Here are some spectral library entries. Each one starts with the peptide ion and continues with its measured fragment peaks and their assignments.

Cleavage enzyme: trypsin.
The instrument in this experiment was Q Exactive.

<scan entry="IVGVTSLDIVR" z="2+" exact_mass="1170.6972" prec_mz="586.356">
<x>84.045 84.081 86.097 87.056 88.040 89.869 101.071 102.056 104.053 110.072 113.740 120.081 129.102 129.411 130.065 136.076 143.118 147.113 157.097 157.134 159.092 171.113 173.129 175.119 183.113 185.092 185.165 187.108 187.144 201.123 204.174 204.181 204.186 204.190 204.194 204.199 211.144 213.087 213.160 215.139 228.134 229.118 240.134 256.165 270.181 274.187 312.155 341.254 387.271 502.298 615.383 694.388 702.415 718.414 784.514 803.462 845.406 902.530 941.538 956.484 959.552 1058.619</x>
<rel>4 6 100 1 1 1 2 3 1 6 1 10 14 1 1 5 1 3 4 1 4 1 1 11 3 1 65 1 1 9 7 4 2 2 2 2 1 7 26 2 3 5 2 1 17 1 1 6 7 1 2 3 8 1 1 27 1 2 1 1 49 4</rel>
<ann>"" "" "immonium L/I" "" "immonium D" "" "" "" "" "" "" "" "int. VG-CO" "" "" "" "" "" "int. VG" "" "" "" "int. VT-CO" "y1" "int. VT-H2O" "" "a2" "" "" "int. VT" "" "" "" "" "" "" "" "" "b2" "" "" "int. LD" "" "int. VGV" "b3" "y2" "" "" "y3" "y4" "y5" "" "y6" "" "" "y7" "" "y8" "y9-H2O" "" "y9" "y10"</ann>
</scan>
Est. probability: 99%

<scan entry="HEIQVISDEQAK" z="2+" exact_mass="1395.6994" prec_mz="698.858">
<x>100.743 101.071 110.072 113.735 113.738 121.866 122.579 123.757 129.102 129.405 130.087 133.259 136.062 147.113 152.057 172.286 174.324 180.051 184.713 195.100 197.986 204.072 204.078 204.084 204.088 204.092 218.150 225.025 239.114 244.166 249.097 267.109 274.954 293.465 318.505 323.234 325.481 357.177 362.182 378.158 380.192 500.140 505.996 508.252 677.311 790.393 1017.520 1130.605 1130.910 1131.589 1179.557 1280.412</x>
<rel>7 8 73 9 6 6 6 7 10 7 9 6 9 33 44 7 6 7 6 6 6 14 100 18 19 19 8 27 25 28 18 51 7 6 6 7 5 14 8 6 12 6 7 9 12 12 9 13 6 6 7 7</rel>
<ann>"" "immonium Q" "immonium H" "" "" "" "" "" "y1-H2O" "" "y1-NH3" "" "" "y1" "" "" "" "" "" "" "" "" "" "" "" "" "y2" "" "a2" "" "b2-H2O" "b2" "" "" "" "" "" "" "b3-H2O" "" "b3" "" "" "b4" "y6" "y7" "y9" "y10" "" "" "b10" ""</ann>
</scan>
Est. probability: 99%